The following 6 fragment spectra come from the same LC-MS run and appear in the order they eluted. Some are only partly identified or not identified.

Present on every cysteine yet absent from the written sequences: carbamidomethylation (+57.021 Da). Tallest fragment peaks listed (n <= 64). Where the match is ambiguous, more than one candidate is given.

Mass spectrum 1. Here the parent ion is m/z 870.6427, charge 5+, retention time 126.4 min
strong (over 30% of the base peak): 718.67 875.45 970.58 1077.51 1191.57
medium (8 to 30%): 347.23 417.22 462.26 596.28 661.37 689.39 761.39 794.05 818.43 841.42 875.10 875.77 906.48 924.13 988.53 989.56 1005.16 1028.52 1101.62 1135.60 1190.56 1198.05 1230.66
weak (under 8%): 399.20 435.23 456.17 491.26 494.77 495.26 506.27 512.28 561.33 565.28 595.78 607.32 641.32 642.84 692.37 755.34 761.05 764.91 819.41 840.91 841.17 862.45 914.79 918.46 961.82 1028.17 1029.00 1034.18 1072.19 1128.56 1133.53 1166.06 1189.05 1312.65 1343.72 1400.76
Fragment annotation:
mz,ion
347.23,y3
462.26,y4
561.33,y5
689.39,y6
818.43,y7
875.45,y8
988.53,y9
494.77,y9^2+
1135.60,y10
565.28,b5
906.48,b8
642.84,b11^2+
692.37,b12^2+
1028.52,b18^2+
761.05,b20^3+
875.10,b23^3+
924.13,b24^3+
961.82,b25^3+
761.39,b20^3+ M+1
Shortlist: {"EINHALLDLHQVADTNRDPQVQDFLESNFLGEQVDSIK as its M+1 isotope": "75%", "another sequence or form": "25%"}

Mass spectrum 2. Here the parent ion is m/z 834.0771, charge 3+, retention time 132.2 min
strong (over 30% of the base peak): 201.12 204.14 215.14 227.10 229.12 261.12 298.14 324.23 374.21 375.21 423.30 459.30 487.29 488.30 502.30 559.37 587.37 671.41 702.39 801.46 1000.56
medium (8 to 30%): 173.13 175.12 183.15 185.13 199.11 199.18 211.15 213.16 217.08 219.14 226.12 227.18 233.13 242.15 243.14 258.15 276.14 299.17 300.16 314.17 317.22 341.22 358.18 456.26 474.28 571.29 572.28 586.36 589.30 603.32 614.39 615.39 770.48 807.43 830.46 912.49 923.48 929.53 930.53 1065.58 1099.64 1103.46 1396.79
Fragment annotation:
mz,ion
204.14,y2
317.22,y3
502.30,y5
615.39,y6
801.46,y7
929.53,y8
1000.56,y9
1099.64,y10
1396.79,y13
1103.46,b11
243.14,y5-17^2+
912.49,y8-17
930.53,y8 M+1
Shortlist: {"EGENLANAGSCPEAVAQWIGQLGK as its M+1 isotope": "85%", "another sequence or form": "15%"}
Intensity explained: 17%; Backbone bonds with an ion: 9 of 23; Source protein: SCP domain-containing protein (NEMVEDRAFT_v1g207412, A7S660)

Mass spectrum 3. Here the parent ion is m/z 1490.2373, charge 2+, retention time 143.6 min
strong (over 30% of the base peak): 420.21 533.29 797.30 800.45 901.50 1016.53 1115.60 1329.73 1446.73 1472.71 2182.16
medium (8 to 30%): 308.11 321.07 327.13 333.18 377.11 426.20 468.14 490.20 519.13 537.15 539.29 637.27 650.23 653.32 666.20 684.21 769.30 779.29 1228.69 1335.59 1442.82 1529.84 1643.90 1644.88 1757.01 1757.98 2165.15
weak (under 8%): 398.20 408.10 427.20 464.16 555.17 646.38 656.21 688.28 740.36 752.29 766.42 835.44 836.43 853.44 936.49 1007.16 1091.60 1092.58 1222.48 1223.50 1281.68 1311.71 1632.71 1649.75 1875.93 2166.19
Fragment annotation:
mz,ion
333.18,y3
420.21,y4
533.29,y5
646.38,y6
800.45,y8
901.50,y9
1016.53,y10
1115.60,y11
1228.69,y12
1329.73,y13
1442.82,y14
1529.84,y15
1643.90,y16
2182.16,y21
1091.60,y21^2+
308.11,b2
468.14,b3
555.17,b4
684.21,b5
797.30,b6
1222.48,b10
1335.59,b11
1649.75,b14
1311.71,y13-18
2165.15,y21-17
666.20,b5-18
779.29,b6-18
1632.71,b14-17
656.21,a5
769.30,a6
321.07,int(CC)
327.13,int(PND)
377.11,int(CSE)
408.10,int(CCS)
426.20,int(PNDV)
490.20,int(CSEL)
537.15,int(CCSE)
539.29,int(PNDVL)
653.32,int(PNDVLN)
Shortlist: {"FCCSELPNDVLNSITIVDTPGILSGEK as its M+1 isotope": "95%"}
Intensity explained: 79%; Backbone bonds with an ion: 19 of 26; Source protein: Uncharacterized protein (NEMVEDRAFT_v1g158412, A7RGP8)

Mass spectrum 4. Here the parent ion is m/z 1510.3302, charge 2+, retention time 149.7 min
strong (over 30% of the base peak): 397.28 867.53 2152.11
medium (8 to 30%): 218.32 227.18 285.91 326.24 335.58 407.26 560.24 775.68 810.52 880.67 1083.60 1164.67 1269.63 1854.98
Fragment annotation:
mz,ion
407.26,y3
1269.63,y11
227.18,b2
326.24,b3
397.28,b4
867.53,b8
1164.67,b11
Shortlist: {"IIVAINKDPEAPIFQVADYGLVEDLFK as its M+2 isotope": "80%", "IIVAINKDPEAPIFQ[+0.9840]VADYGLVEDLFK as its M+1 isotope": "10%"}
Source protein: Electron transfer flavoprotein subunit alpha (NEMVEDRAFT_v1g181047, A7RR94)

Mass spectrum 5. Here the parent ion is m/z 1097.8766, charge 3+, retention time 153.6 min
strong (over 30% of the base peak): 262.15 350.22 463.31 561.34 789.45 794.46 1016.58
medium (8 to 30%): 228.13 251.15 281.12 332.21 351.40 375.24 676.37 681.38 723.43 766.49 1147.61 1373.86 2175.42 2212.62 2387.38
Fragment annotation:
mz,ion
262.15,y2
375.24,y3
561.34,y5
676.37,y6
789.45,y7
1016.58,y9
1147.61,y10
251.15,b2
350.22,b3
463.31,b4
723.43,b6
794.46,b7
332.21,b3-18
228.13,int(NI)
Shortlist: {"HLVLPYAPDSPTGEDFSTDTMNIIDSVLSR as its M+1 isotope": "90%"}
Intensity explained: 85%; Backbone bonds with an ion: 12 of 29; Source protein: Uncharacterized protein (NEMVEDRAFT_v1g245263, A7SH96)

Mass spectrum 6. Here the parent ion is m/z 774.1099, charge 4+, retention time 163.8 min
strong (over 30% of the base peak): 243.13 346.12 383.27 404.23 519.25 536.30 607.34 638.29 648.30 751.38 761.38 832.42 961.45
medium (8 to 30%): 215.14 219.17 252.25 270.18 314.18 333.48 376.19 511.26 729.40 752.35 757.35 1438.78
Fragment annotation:
mz,ion
404.23,y3
519.25,y4
648.30,y5
761.38,y6
832.42,y7
961.45,y8
346.12,int(TED)
Shortlist: {"MATAADELHTDFEAATEDVIEALEDTQR as its M+1 isotope": "60%", "another sequence or form": "40%"}

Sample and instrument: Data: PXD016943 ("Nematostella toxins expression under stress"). Biological source: Nematostella vectensis. Sample conditions: material: whole polyps (3 females pooled); strain: North Carolina population; treatment: control (20 °C, normal conditions). Proteolytic enzyme: trypsin. MS2 spectra: HCD, acquired on Q Exactive.